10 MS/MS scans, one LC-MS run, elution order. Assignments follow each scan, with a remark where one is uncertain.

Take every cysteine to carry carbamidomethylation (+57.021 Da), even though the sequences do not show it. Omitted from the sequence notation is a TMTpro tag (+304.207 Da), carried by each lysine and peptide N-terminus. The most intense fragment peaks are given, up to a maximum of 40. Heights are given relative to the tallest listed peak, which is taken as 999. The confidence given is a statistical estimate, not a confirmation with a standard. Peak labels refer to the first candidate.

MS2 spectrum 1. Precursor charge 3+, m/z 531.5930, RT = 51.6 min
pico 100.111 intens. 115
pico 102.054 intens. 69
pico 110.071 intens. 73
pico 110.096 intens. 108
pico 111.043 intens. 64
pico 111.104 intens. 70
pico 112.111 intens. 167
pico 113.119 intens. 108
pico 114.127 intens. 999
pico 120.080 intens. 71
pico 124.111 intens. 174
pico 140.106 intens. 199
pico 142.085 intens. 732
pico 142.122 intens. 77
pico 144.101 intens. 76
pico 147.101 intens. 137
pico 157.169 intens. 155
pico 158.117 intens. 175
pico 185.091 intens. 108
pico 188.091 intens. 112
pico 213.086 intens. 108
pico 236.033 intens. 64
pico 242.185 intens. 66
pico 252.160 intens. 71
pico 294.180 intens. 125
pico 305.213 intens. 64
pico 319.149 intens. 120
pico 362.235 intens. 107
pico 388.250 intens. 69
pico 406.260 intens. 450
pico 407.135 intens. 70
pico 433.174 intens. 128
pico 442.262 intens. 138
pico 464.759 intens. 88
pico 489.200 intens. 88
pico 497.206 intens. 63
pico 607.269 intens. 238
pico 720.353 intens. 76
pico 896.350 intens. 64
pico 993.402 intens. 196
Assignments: {"b1": 406.260, "y7": 993.402, "E immonium": 102.054, "y6": 896.350, "tag ion": 305.213, "y7++": 497.206}
Sequence: TPPPYSVY[Phospho]ER (moderate, 75%) / TPPPY[Phospho]SVYER (very weak, 15%)
Localization is not certain.
Taxon: Homo sapiens

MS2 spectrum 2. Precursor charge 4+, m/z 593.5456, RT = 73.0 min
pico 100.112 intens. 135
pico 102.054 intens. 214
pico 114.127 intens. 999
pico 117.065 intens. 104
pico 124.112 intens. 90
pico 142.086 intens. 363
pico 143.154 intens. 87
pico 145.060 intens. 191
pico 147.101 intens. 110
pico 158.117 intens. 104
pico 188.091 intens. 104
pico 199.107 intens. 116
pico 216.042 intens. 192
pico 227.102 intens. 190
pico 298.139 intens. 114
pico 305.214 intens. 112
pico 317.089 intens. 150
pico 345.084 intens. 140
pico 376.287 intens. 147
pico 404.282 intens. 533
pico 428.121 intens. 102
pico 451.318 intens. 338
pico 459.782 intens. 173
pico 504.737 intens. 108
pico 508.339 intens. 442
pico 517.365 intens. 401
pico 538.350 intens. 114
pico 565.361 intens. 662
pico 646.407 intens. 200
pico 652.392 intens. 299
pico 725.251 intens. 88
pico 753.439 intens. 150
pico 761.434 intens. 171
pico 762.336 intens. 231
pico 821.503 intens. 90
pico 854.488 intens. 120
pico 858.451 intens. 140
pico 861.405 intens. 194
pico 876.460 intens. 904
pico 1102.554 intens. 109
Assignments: {"b5": 876.460, "y3": 565.361, "b1": 404.282, "y2": 508.339, "b2": 517.365, "y1": 451.318, "y4": 652.392, "E immonium": 102.054, "b3": 646.407, "Y(ph) immonium": 216.042, "internal-SG": 145.060, "internal-PE": 227.102, "b4": 761.434, "y5": 753.439, "internal-TY[Phospho]-CO": 317.089, "a1": 376.287, "b5-H2O": 858.451, "internal-TY[Phospho]": 345.084, "y6": 854.488, "internal-PE-CO": 199.107, "internal-PEA": 298.139, "tag ion": 305.214, "b7": 1102.554, "internal-SG-CO": 117.065}
Sequence: VLEDDPEATY[Phospho]TTSGGK (weak, 50%) / VLEDDPEAT[Phospho]YTTSGGK (weak, 45%)
Localization is not certain.
Taxon: Homo sapiens

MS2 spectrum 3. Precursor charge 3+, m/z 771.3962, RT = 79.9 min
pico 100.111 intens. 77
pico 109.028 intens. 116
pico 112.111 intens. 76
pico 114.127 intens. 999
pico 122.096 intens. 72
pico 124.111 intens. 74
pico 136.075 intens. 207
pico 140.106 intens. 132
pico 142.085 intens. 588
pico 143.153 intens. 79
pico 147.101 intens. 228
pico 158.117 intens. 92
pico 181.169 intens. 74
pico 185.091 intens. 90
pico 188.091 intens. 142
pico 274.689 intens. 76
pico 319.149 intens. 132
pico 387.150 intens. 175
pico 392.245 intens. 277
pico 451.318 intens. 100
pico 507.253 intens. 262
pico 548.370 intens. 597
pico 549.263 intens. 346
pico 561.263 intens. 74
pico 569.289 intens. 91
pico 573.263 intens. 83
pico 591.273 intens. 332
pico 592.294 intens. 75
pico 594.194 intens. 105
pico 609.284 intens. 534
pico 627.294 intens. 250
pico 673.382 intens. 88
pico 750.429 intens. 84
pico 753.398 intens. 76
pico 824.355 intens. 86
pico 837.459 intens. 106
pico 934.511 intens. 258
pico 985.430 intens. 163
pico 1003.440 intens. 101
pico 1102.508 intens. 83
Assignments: {"y2": 548.370, "b1": 392.245, "y6": 934.511, "Y immonium": 136.075, "internal-PSSD": 387.150, "b6-H2O": 985.430, "y5": 837.459, "b6": 1003.440, "y1": 451.318, "b4": 673.382, "y4": 750.429, "b7": 1102.508, "y2++": 274.689}
Sequence: SPPSY[Phospho]SVLYPSSDPK (very strong, 99%)
Modifications: phosphorylation on Y5 | Precursor mass error: +1.4 ppm | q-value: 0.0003 | Taxon: Homo sapiens

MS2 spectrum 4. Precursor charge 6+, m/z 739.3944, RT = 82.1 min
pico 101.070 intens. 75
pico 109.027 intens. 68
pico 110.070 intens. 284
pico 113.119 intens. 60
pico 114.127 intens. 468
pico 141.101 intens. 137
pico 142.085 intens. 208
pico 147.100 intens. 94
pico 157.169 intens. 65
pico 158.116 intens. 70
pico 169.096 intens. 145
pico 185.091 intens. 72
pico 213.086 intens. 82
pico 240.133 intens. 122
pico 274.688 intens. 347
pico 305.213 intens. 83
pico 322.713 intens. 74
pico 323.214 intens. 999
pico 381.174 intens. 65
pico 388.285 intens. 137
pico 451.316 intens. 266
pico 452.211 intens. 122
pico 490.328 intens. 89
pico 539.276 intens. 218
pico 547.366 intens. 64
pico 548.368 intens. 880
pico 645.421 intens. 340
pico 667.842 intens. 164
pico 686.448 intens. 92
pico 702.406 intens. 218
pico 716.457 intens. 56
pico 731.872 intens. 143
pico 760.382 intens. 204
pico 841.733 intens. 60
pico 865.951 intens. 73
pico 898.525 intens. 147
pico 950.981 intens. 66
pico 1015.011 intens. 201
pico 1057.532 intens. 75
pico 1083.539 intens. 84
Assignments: {"y3++": 323.214, "y2": 548.368, "y2++": 274.688, "y3": 645.421, "H immonium": 110.070, "y1": 451.316, "internal-GKPD": 702.406, "b7++": 539.276, "b12++": 760.382, "b17++": 1015.011, "b10++": 667.842, "internal-PVGKPD": 898.525, "internal-PA": 169.096, "b11++": 731.872, "internal-PA-CO": 141.101, "internal-PAA": 240.133, "internal-PDPAA": 452.211, "internal-PVGK": 686.448, "internal-GK": 490.328, "b18++": 1083.539, "tag ion": 305.213, "internal-PD": 213.086, "Q immonium": 101.070, "internal-PD-CO": 185.091, "b16++": 950.981, "internal-PDPA": 381.174, "y4": 716.457}
Sequence: GSIDREDGSLQGPIGNQHIY[Phospho]QPVGKPDPAAPPK (strong, 90%)
Modifications: phosphorylation on Y20 | Precursor mass error: +0.5 ppm | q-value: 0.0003 | Taxon: Homo sapiens

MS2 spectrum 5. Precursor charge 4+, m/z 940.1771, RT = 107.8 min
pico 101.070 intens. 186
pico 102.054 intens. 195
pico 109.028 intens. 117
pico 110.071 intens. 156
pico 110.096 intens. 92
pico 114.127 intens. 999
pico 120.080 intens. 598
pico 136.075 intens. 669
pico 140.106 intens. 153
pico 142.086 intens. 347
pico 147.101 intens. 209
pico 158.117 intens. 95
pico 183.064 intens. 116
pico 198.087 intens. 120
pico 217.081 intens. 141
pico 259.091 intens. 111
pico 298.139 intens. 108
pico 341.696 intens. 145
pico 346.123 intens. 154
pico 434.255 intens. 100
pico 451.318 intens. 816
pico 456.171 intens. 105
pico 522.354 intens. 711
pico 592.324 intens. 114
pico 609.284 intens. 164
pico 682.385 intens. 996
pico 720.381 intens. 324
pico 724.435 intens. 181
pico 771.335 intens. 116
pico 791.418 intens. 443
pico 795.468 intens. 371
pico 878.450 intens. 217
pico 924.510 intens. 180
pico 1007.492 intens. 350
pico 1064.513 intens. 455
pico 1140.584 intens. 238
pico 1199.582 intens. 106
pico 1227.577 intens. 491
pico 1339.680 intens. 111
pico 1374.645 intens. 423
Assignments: {"y3": 682.385, "y1": 451.318, "y2": 522.354, "Y immonium": 136.075, "F immonium": 120.080, "b9": 1227.577, "b8": 1064.513, "b5": 791.418, "b10": 1374.645, "y4": 795.468, "b7": 1007.492, "b4": 720.381, "y7": 1140.584, "b6": 878.450, "E immonium": 102.054, "Q immonium": 101.070, "y5": 924.510, "internal-SEE": 346.123, "y3++": 341.696, "internal-SE": 217.081, "b3": 592.324, "y9": 1339.680, "internal-EE": 259.091, "a9": 1199.582, "b1": 434.255}
Sequence: EGTQASEGYFSQS[Phospho]QEEEFAQSEELCAK (moderate, 70%) / EGTQASEGYFS[Phospho]QSQEEEFAQSEELCAK (very weak, 25%)
Localization is not certain.
Taxon: Homo sapiens

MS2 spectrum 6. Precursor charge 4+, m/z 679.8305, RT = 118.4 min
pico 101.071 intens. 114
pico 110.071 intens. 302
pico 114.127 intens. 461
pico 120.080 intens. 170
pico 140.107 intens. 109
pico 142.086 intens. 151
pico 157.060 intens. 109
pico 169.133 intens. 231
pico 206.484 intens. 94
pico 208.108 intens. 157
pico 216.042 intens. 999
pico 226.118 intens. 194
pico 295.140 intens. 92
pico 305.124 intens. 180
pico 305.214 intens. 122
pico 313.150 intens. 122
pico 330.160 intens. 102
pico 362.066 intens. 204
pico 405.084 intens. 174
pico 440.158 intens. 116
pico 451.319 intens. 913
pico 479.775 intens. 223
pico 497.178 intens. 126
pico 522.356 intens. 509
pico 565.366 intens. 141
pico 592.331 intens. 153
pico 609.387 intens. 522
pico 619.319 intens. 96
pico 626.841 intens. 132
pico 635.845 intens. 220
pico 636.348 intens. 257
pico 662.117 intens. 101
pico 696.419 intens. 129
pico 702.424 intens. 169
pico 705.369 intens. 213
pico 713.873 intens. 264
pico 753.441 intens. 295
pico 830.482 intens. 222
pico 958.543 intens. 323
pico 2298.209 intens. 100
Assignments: {"Y(ph) immonium": 216.042, "y1": 451.319, "y3": 609.387, "y2": 522.356, "b5": 958.543, "H immonium": 110.071, "y5": 753.441, "b10-H3PO4++": 713.873, "b8++ isotope": 636.348, "b5++": 479.775, "b4": 830.482, "b8++": 635.845, "internal-QP": 226.118, "F immonium": 120.080, "b3": 702.424, "b7++": 592.331, "b2": 565.366, "b8-H2O++": 626.841, "y4": 696.419, "internal-PVY[Phospho]G": 497.178, "tag ion": 305.214, "internal-PQS": 313.150, "internal-PVY[Phospho]": 440.158, "Q immonium": 101.071, "internal-PQS-H2O": 295.140}
Sequence: FIHQQPQSSS[Phospho]PVY[Phospho]GSSAK (moderate, 75%) / FIHQQPQSS[Phospho]SPVY[Phospho]GSSAK (very weak, 10%) / FIHQQPQS[Phospho]SSPVY[Phospho]GSSAK (very weak, 10%)
Localization is not certain.
Taxon: Homo sapiens

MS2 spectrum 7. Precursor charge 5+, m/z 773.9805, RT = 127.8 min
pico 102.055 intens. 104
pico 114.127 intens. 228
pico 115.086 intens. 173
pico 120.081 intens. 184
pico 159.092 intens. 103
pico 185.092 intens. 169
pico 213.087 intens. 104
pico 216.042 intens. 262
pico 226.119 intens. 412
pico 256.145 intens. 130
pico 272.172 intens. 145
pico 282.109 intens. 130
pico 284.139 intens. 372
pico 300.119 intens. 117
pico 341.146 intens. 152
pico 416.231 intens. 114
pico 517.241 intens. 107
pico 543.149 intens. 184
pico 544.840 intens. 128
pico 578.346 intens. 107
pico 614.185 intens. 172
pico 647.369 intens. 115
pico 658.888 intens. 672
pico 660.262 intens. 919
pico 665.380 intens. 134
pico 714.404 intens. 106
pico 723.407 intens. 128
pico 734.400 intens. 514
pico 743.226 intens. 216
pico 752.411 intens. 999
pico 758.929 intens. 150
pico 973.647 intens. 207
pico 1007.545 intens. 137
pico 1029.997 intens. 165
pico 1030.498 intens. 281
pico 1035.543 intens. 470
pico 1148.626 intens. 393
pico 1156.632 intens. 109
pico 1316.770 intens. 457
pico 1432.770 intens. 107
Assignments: {"b5": 752.411, "internal-PQDGFD": 660.262, "y9++": 658.888, "b5-H2O": 734.400, "b7": 1035.543, "y9": 1316.770, "internal-PQ": 226.119, "b8": 1148.626, "internal-PW": 284.139, "y15++ isotope": 1030.498, "Y(ph) immonium": 216.042, "internal-PSDY[Phospho]AE": 743.226, "y6": 973.647, "internal-PSDY[Phospho]": 543.149, "F immonium": 120.081, "internal-PSDY[Phospho]A": 614.185, "internal-SP": 185.092, "y15++": 1029.997, "internal-PQD": 341.146, "y11++": 758.929, "y2": 272.172, "a7": 1007.545, "b4": 665.380, "internal-PW-CO": 256.145, "internal-DPS-H2O": 282.109, "y7++": 544.840, "y10++": 723.407, "internal-DPS": 300.119, "b4-H2O": 647.369, "b3": 578.346, "y10-H2O++": 714.404, "internal-DP": 213.087, "E immonium": 102.055, "W immonium": 159.092}
Sequence: SVSSSPWLPQDGFDPSDY[Phospho]AEPMDAVVKPR (strong, 85%) / SVSSSPWLPQDGFDPS[Phospho]DYAEPMDAVVKPR (very weak, 5%)
Localization is not certain.
Modifications: phosphorylation on Y18 | Precursor mass error: +2.4 ppm | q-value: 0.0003 | Taxon: Homo sapiens

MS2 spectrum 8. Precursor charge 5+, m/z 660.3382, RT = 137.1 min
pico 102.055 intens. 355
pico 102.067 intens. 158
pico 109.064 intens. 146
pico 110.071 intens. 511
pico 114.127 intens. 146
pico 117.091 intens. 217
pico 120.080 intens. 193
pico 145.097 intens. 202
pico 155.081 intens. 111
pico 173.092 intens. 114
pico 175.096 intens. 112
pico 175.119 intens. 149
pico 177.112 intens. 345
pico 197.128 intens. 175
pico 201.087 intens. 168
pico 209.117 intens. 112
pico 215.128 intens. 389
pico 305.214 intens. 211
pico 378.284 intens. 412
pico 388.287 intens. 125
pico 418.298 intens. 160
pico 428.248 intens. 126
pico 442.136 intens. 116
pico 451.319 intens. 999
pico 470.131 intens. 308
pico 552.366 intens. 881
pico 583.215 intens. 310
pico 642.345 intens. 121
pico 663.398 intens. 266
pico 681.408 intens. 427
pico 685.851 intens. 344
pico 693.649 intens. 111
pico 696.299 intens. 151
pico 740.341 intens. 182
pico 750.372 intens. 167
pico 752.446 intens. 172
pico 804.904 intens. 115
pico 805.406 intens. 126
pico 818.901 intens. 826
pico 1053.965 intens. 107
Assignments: {"y1": 451.319, "y2": 552.366, "b12++": 818.901, "H immonium": 110.071, "y3": 681.408, "E immonium": 102.055, "b10++": 685.851, "internal-PY[Phospho]EL": 583.215, "internal-PY[Phospho]E": 470.131, "y3-H2O": 663.398, "tag ion": 305.214, "internal-TA-CO": 145.097, "b16+++": 740.341, "y4": 752.446, "internal-AE": 201.087, "b11++": 750.372, "b1": 418.298, "internal-PY[Phospho]ELL": 696.299, "internal-TA": 173.092, "internal-TA-H2O": 155.081}
Sequence: IHGSAAREEDEHPY[Phospho]ELLLTAETK (moderate, 75%) / IHGSAAREEDEHPYELLLT[Phospho]AETK (very weak, 10%)
Localization is not certain.
Taxon: Homo sapiens

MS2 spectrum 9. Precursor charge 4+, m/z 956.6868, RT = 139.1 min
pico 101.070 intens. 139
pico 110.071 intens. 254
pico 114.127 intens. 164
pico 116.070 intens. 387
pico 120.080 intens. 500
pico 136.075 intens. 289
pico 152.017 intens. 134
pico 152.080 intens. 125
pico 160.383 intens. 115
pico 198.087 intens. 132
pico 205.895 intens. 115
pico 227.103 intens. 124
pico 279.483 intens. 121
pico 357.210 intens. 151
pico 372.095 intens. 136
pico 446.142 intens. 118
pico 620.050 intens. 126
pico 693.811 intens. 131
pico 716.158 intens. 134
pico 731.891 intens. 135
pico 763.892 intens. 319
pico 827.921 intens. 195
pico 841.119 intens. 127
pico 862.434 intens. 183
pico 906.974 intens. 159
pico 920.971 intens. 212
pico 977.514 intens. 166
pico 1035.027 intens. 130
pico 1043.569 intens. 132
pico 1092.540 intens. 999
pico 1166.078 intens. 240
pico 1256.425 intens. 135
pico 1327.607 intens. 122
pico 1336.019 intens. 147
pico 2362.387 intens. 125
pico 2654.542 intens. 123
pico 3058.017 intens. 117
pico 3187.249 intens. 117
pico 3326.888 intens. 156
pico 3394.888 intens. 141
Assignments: {"b16++": 1092.540, "F immonium": 120.080, "y1": 116.070, "b10++": 763.892, "Y immonium": 136.075, "b17++": 1166.078, "b13++": 920.971, "b11++": 827.921, "b12-H2O++": 862.434, "b14++": 977.514, "Q immonium": 101.070, "internal-QY[Phospho]": 372.095, "b15++": 1035.027, "y2-NH3": 227.103}
Sequence: AEERPTFDYLQSVLDDFYTATEGQY[Phospho]QQQP (weak, 55%) / AEERPTFDYLQSVLDDFY[Phospho]TATEGQYQQQP (very weak, 30%)
Localization is not certain.
Taxon: Homo sapiens

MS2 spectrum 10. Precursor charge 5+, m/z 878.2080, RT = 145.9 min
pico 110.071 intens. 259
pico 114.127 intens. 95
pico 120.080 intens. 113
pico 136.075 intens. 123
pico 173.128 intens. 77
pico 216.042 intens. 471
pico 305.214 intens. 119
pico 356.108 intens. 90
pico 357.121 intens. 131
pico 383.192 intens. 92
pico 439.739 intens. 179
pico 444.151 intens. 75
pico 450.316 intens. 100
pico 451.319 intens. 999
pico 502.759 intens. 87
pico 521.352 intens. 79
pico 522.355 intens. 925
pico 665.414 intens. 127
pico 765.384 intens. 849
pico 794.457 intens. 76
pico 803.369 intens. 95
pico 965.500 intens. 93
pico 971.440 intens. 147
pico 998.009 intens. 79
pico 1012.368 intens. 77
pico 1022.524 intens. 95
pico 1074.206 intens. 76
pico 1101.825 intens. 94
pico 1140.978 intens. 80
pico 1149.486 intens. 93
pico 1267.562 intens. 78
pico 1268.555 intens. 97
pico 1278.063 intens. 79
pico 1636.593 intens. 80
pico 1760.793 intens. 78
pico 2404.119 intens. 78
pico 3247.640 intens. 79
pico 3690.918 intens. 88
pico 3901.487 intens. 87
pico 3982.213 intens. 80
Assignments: {"y1": 451.319, "y2": 522.355, "y3": 765.384, "Y(ph) immonium": 216.042, "H immonium": 110.071, "y4++": 439.739, "b5": 971.440, "internal-LY[Phospho]": 357.121, "Y immonium": 136.075, "tag ion": 305.214, "F immonium": 120.080, "y6": 1022.524, "y5": 965.500, "y3++": 383.192, "y6-H2O++": 502.759, "internal-SLY[Phospho]": 444.151}
Sequence: WDSYDNFSGHRDDGM[Oxidation]EEVVGHTQGPLDGSLY[Phospho]AK (weak, 60%)

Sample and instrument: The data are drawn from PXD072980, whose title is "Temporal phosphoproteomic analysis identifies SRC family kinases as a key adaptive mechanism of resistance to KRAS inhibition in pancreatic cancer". The sample was obtained from Homo sapiens. Digest: trypsin. Fragmentation was carried out by HCD, with Orbitrap Exploris 480 as the instrument.